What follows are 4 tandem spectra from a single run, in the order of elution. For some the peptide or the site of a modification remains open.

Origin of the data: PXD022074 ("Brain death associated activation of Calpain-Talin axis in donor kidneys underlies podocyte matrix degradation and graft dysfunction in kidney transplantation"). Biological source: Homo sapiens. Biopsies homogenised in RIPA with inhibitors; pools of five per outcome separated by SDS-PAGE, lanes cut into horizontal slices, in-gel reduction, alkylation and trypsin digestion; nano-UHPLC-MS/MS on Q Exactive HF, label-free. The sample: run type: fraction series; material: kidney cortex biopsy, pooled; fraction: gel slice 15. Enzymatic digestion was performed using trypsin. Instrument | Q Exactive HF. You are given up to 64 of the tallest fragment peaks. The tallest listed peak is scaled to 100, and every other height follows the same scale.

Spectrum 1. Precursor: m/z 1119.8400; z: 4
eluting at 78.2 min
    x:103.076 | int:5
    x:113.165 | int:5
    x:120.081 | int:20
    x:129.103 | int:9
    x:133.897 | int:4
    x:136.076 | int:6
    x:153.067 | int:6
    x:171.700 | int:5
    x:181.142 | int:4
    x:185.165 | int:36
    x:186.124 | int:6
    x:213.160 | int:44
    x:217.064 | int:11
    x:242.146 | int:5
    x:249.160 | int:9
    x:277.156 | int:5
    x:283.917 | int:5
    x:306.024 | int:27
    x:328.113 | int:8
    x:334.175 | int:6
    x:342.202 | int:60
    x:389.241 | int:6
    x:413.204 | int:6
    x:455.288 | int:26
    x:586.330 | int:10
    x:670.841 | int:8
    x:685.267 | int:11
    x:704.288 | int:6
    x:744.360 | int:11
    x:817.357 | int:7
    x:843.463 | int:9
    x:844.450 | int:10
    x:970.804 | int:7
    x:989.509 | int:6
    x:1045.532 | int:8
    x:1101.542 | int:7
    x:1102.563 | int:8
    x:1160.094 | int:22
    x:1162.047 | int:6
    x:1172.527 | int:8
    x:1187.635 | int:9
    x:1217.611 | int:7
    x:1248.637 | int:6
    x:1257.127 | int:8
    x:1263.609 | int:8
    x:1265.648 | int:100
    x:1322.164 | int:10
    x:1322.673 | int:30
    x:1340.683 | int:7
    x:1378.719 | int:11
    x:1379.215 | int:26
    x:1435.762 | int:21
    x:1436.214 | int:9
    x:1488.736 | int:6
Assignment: VLELPYQGEELSM[+15.9949]VILLPDDIEDESTGLKKIEEQ[+0.9840]LTLEK isolated at M+2
Assignment confidence: 60%
Not ruled out: VLELPYQGEELSM[+15.9949]VILLPDDIEDESTGLKKIEEQLTLEK isolated at M+3 30%
Protein: Leukocyte elastase inhibitor (SERPINB1, P30740); Neutral mass: 4475.331 Da (M+2 peak)
Peak labels, assuming the first:
    x:103.076 | int:5 | annotation:?
    x:113.165 | int:5 | annotation:?
    x:120.081 | int:20 | annotation:?
    x:129.103 | int:9 | annotation:y_1-H2O
    x:133.897 | int:4 | annotation:?
    x:136.076 | int:6 | annotation:imm Y
    x:153.067 | int:6 | annotation:?
    x:171.700 | int:5 | annotation:?
    x:181.142 | int:4 | annotation:?
    x:185.165 | int:36 | annotation:a_2
    x:186.124 | int:6 | annotation:?
    x:213.160 | int:44 | annotation:b_2
    x:217.064 | int:11 | annotation:?
    x:242.146 | int:5 | annotation:?
    x:249.160 | int:9 | annotation:?
    x:277.156 | int:5 | annotation:?
    x:283.917 | int:5 | annotation:?
    x:306.024 | int:27 | annotation:?
    x:328.113 | int:8 | annotation:internal PDD
    x:334.175 | int:6 | annotation:?
    x:342.202 | int:60 | annotation:b_3
    x:389.241 | int:6 | annotation:y_3
    x:413.204 | int:6 | annotation:?
    x:455.288 | int:26 | annotation:b_4
    x:586.330 | int:10 | annotation:?
    x:670.841 | int:8 | annotation:?
    x:685.267 | int:11 | annotation:internal PDDIED
    x:704.288 | int:6 | annotation:internal PYQGEE
    x:744.360 | int:11 | annotation:?
    x:817.357 | int:7 | annotation:?
    x:843.463 | int:9 | annotation:b_7
    x:844.450 | int:10 | annotation:?
    x:970.804 | int:7 | annotation:?
    x:989.509 | int:6 | annotation:?
    x:1045.532 | int:8 | annotation:?
    x:1101.542 | int:7 | annotation:?
    x:1102.563 | int:8 | annotation:?
    x:1160.094 | int:22 | annotation:y_20++
    x:1162.047 | int:6 | annotation:?
    x:1172.527 | int:8 | annotation:?
    x:1187.635 | int:9 | annotation:?
    x:1217.611 | int:7 | annotation:y_21++
    x:1248.637 | int:6 | annotation:?
    x:1257.127 | int:8 | annotation:y_22-H2O++
    x:1263.609 | int:8 | annotation:?
    x:1265.648 | int:100 | annotation:?
    x:1322.164 | int:10 | annotation:?
    x:1322.673 | int:30 | annotation:y_23++
    x:1340.683 | int:7 | annotation:y_35+++
    x:1378.719 | int:11 | annotation:?
    x:1379.215 | int:26 | annotation:y_24++
    x:1435.762 | int:21 | annotation:y_25++
    x:1436.214 | int:9 | annotation:?
    x:1488.736 | int:6 | annotation:?

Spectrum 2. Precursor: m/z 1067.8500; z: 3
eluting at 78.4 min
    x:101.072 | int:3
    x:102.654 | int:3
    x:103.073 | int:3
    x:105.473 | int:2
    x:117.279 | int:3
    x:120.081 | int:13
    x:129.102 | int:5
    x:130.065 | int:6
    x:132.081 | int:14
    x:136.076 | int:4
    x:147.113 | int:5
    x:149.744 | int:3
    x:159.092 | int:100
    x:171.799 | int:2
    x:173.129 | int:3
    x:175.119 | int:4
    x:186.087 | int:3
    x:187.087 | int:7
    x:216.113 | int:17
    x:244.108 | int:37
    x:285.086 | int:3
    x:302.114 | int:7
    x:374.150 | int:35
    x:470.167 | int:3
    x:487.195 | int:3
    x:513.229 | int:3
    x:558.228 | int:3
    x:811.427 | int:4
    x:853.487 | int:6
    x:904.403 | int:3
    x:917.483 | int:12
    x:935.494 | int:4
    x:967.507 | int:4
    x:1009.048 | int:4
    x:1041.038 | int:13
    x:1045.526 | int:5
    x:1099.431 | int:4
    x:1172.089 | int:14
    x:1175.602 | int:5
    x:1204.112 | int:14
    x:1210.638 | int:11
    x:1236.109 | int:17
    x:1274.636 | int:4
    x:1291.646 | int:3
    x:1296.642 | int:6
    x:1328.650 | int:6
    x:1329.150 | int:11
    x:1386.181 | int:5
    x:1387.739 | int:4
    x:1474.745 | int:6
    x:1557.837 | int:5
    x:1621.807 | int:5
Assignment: GWWDGQGAFDFAQIFSLTQQPVRM[+15.9949]EAAK isolated at M+1
Assignment confidence: 98%
Theoretical neutral mass: 3199.5186 Da; Share of listed intensity explained: 71%; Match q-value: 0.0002; Protein: Secernin-2 (SCRN2, Q96FV2); Neutral mass: 3200.528 Da (M+1 peak)
Peak labels:
    x:101.072 | int:3 | annotation:imm Q
    x:102.654 | int:3 | annotation:?
    x:103.073 | int:3 | annotation:?
    x:105.473 | int:2 | annotation:?
    x:117.279 | int:3 | annotation:?
    x:120.081 | int:13 | annotation:imm F
    x:129.102 | int:5 | annotation:y_1-H2O
    x:130.065 | int:6 | annotation:?
    x:132.081 | int:14 | annotation:?
    x:136.076 | int:4 | annotation:?
    x:147.113 | int:5 | annotation:y_1
    x:149.744 | int:3 | annotation:?
    x:159.092 | int:100 | annotation:imm W
    x:171.799 | int:2 | annotation:?
    x:173.129 | int:3 | annotation:?
    x:175.119 | int:4 | annotation:?
    x:186.087 | int:3 | annotation:internal GQ
    x:187.087 | int:7 | annotation:?
    x:216.113 | int:17 | annotation:a_2
    x:244.108 | int:37 | annotation:b_2
    x:285.086 | int:3 | annotation:?
    x:302.114 | int:7 | annotation:internal WD
    x:374.150 | int:35 | annotation:?
    x:470.167 | int:3 | annotation:?
    x:487.195 | int:3 | annotation:?
    x:513.229 | int:3 | annotation:?
    x:558.228 | int:3 | annotation:?
    x:811.427 | int:4 | annotation:y_14++
    x:853.487 | int:6 | annotation:y_8-CH4SO
    x:904.403 | int:3 | annotation:?
    x:917.483 | int:12 | annotation:y_8
    x:935.494 | int:4 | annotation:?
    x:967.507 | int:4 | annotation:y_17++
    x:1009.048 | int:4 | annotation:y_18-CH4SO++
    x:1041.038 | int:13 | annotation:y_18++
    x:1045.526 | int:5 | annotation:y_9
    x:1099.431 | int:4 | annotation:?
    x:1172.089 | int:14 | annotation:y_20++
    x:1175.602 | int:5 | annotation:?
    x:1204.112 | int:14 | annotation:y_22-CH4SO++
    x:1210.638 | int:11 | annotation:?
    x:1236.109 | int:17 | annotation:y_22++
    x:1274.636 | int:4 | annotation:y_11
    x:1291.646 | int:3 | annotation:y_23-NH3++
    x:1296.642 | int:6 | annotation:?
    x:1328.650 | int:6 | annotation:y_24++
    x:1329.150 | int:11 | annotation:y_24++ isotope
    x:1386.181 | int:5 | annotation:y_25++
    x:1387.739 | int:4 | annotation:y_12
    x:1474.745 | int:6 | annotation:y_13
    x:1557.837 | int:5 | annotation:y_14-CH4SO
    x:1621.807 | int:5 | annotation:y_14

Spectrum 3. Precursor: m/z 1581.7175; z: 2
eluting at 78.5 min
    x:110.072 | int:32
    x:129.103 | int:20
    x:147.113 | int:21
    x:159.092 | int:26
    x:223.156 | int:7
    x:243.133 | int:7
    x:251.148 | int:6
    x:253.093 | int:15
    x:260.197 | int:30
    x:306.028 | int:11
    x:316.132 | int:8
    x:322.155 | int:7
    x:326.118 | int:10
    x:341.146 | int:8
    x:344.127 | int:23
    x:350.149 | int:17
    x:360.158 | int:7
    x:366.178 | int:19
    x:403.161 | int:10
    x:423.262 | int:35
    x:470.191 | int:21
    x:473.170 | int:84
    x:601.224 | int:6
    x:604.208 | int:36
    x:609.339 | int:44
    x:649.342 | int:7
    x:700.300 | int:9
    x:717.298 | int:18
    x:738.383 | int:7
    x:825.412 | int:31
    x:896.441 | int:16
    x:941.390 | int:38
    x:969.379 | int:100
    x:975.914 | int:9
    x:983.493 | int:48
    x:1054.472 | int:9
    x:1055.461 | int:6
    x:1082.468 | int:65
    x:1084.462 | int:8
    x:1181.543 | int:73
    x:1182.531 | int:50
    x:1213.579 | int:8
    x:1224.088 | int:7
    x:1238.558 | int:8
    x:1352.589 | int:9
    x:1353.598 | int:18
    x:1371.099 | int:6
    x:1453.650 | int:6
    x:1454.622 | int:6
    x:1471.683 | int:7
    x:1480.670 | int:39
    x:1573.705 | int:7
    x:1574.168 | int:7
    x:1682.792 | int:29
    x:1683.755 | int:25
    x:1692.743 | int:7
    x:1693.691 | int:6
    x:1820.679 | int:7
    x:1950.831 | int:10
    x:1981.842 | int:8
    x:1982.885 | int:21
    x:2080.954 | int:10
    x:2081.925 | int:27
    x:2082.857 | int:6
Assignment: C[+39.9949]SLEMIDHIVGNQPDQEMVSASEWYLK
Assignment confidence: 70%
Neutral mass: 3161.420 Da
Peak labels:
    x:110.072 | int:32 | annotation:imm H
    x:129.103 | int:20 | annotation:y_1-H2O
    x:147.113 | int:21 | annotation:y_1
    x:159.092 | int:26 | annotation:imm W
    x:223.156 | int:7 | annotation:internal HI-CO
    x:243.133 | int:7 | annotation:internal LE
    x:251.148 | int:6 | annotation:internal HI
    x:253.093 | int:15 | annotation:internal DH
    x:260.197 | int:30 | annotation:y_2
    x:306.028 | int:11 | annotation:?
    x:316.132 | int:8 | annotation:a_3
    x:322.155 | int:7 | annotation:internal WY-CO
    x:326.118 | int:10 | annotation:b_3-H2O
    x:341.146 | int:8 | annotation:internal QPD
    x:344.127 | int:23 | annotation:b_3
    x:350.149 | int:17 | annotation:internal WY
    x:360.158 | int:7 | annotation:internal MID
    x:366.178 | int:19 | annotation:internal IDH
    x:403.161 | int:10 | annotation:internal SEW
    x:423.262 | int:35 | annotation:y_3
    x:470.191 | int:21 | annotation:internal PDQE
    x:473.170 | int:84 | annotation:b_4
    x:601.224 | int:6 | annotation:?
    x:604.208 | int:36 | annotation:b_5
    x:609.339 | int:44 | annotation:y_4
    x:649.342 | int:7 | annotation:?
    x:700.300 | int:9 | annotation:internal PDQEMV
    x:717.298 | int:18 | annotation:b_6
    x:738.383 | int:7 | annotation:y_5
    x:825.412 | int:31 | annotation:y_6
    x:896.441 | int:16 | annotation:y_7
    x:941.390 | int:38 | annotation:a_8
    x:969.379 | int:100 | annotation:b_8
    x:975.914 | int:9 | annotation:?
    x:983.493 | int:48 | annotation:y_8
    x:1054.472 | int:9 | annotation:a_9
    x:1055.461 | int:6 | annotation:?
    x:1082.468 | int:65 | annotation:b_9
    x:1084.462 | int:8 | annotation:?
    x:1181.543 | int:73 | annotation:b_10
    x:1182.531 | int:50 | annotation:?
    x:1213.579 | int:8 | annotation:y_10
    x:1224.088 | int:7 | annotation:?
    x:1238.558 | int:8 | annotation:b_11
    x:1352.589 | int:9 | annotation:b_12
    x:1353.598 | int:18 | annotation:?
    x:1371.099 | int:6 | annotation:?
    x:1453.650 | int:6 | annotation:y_12-NH3
    x:1454.622 | int:6 | annotation:?
    x:1471.683 | int:7 | annotation:?
    x:1480.670 | int:39 | annotation:b_13
    x:1573.705 | int:7 | annotation:?
    x:1574.168 | int:7 | annotation:?
    x:1682.792 | int:29 | annotation:y_14
    x:1683.755 | int:25 | annotation:?
    x:1692.743 | int:7 | annotation:b_15
    x:1693.691 | int:6 | annotation:?
    x:1820.679 | int:7 | annotation:?
    x:1950.831 | int:10 | annotation:?
    x:1981.842 | int:8 | annotation:?
    x:1982.885 | int:21 | annotation:?
    x:2080.954 | int:10 | annotation:y_18
    x:2081.925 | int:27 | annotation:?
    x:2082.857 | int:6 | annotation:?

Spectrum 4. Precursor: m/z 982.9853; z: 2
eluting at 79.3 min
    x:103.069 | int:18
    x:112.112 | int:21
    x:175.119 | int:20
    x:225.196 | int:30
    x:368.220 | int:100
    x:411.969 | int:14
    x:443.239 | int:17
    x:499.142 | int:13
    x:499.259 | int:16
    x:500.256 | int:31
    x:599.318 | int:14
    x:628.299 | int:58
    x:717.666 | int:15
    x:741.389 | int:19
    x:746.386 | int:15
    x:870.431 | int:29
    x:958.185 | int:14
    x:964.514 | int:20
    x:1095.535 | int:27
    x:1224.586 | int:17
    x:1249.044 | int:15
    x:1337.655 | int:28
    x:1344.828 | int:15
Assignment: [+26.0157]-LLDMELEMAFFVGPGNR
Assignment confidence: 90%
Theoretical neutral mass: 1963.9536 Da; Share of listed intensity explained: 82%; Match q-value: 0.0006; Protein: Fumarylacetoacetase (FAH, P16930); Neutral mass: 1963.956 Da
Peak labels:
    x:103.069 | int:18 | annotation:?
    x:112.112 | int:21 | annotation:a_1
    x:175.119 | int:20 | annotation:y_1
    x:225.196 | int:30 | annotation:a_2
    x:368.220 | int:100 | annotation:b_3
    x:411.969 | int:14 | annotation:?
    x:443.239 | int:17 | annotation:y_4
    x:499.142 | int:13 | annotation:?
    x:499.259 | int:16 | annotation:b_4
    x:500.256 | int:31 | annotation:y_5
    x:599.318 | int:14 | annotation:y_6
    x:628.299 | int:58 | annotation:b_5
    x:717.666 | int:15 | annotation:?
    x:741.389 | int:19 | annotation:b_6
    x:746.386 | int:15 | annotation:y_7
    x:870.431 | int:29 | annotation:b_7
    x:958.185 | int:14 | annotation:?
    x:964.514 | int:20 | annotation:y_9
    x:1095.535 | int:27 | annotation:y_10
    x:1224.586 | int:17 | annotation:y_11
    x:1249.044 | int:15 | annotation:?
    x:1337.655 | int:28 | annotation:y_12
    x:1344.828 | int:15 | annotation:?